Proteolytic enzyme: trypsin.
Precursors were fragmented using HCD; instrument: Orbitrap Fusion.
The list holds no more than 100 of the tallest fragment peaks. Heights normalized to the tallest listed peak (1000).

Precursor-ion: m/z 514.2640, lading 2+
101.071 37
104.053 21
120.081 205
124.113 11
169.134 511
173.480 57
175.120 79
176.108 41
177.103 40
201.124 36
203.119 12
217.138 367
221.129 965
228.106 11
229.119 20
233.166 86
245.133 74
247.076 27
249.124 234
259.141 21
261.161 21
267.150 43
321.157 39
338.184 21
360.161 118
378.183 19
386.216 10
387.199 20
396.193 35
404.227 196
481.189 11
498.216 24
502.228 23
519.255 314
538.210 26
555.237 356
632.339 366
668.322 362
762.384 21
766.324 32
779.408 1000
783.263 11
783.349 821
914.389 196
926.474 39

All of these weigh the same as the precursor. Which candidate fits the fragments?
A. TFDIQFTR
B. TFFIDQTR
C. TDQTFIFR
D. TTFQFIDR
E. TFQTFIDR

B, sequence TFFIDQTR. The matched b and y ions number 4 for A, 8 for B, 2 for C, 2 for D and 4 for E.

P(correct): 99%
Fragment matches:
- immonium Q, 101.071
- immonium F, 120.081
- y1, 175.120
- int ID-CO, 201.124
- a2, 221.129
- int ID, 229.119
- int FI-CO, 233.166
- b2, 249.124
- y2-NH3, 259.141
- int FI, 261.161
- b3-H2O, 378.183
- y3-H2O, 386.216
- y3-NH3, 387.199
- b3, 396.193
- y3, 404.227
- y4-NH3, 502.228
- y4, 519.255
- y5, 632.339
- y6-NH3, 762.384
- y6, 779.408
- y7, 926.474
Further peaks fit a co-eluting peptide: LMDIGC[Carbamidomethyl]YR (2+), giving b2 245.133, y2 338.184, b3 360.161, y3 498.216, y4 555.237, y5 668.322, y6 783.349, y7 914.389